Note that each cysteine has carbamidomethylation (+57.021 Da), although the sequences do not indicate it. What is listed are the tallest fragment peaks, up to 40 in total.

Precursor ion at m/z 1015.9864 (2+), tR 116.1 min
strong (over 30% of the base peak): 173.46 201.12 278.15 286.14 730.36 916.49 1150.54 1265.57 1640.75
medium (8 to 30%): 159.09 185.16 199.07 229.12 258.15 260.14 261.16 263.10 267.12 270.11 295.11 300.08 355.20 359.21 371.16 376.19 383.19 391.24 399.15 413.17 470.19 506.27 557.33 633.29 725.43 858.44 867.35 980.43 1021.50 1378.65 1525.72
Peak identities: 278.15 -> y2 | 391.24 -> y3 | 506.27 -> y4 | 286.14 -> b3 | 858.44 -> b8 | 1021.50 -> b9 | 1150.54 -> b10 | 1265.57 -> b11 | 633.29 -> b11^2 | 1378.65 -> b12 | 1525.72 -> b13 | 1640.75 -> b14 | 260.14 -> y2-18 | 258.15 -> a3 | 201.12 -> internal-ID-28 | 229.12 -> internal-ID | 261.16 -> internal-LF | 263.10 -> internal-FD | 376.19 -> internal-DLF
Possible sequences:
#1 DGIIDRTSYEDLFDIMK [90%]
PTMs: none
Cleavages seen: 9 of 16
Protein match: Nicotinate phosphoribosyltransferase (pncB, D5RBZ8)
Protein positions: 438-454
Organism: Fusobacterium nucleatum
Observed mass: 2029.958 Da
Residues the ladder does not order: D1-I3, I4-S8, M16-K17

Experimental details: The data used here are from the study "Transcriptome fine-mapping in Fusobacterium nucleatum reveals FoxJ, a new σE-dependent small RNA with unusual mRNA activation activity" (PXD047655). The sample originates from Fusobacterium nucleatum subsp. nucleatum ATCC 23726. Sample details: strain: ATCC 23726; material: cells; genome: NZ_CP028109.1. enzyme=trypsin. For these measurements the instrument was Orbitrap Fusion and fragmentation was done by HCD.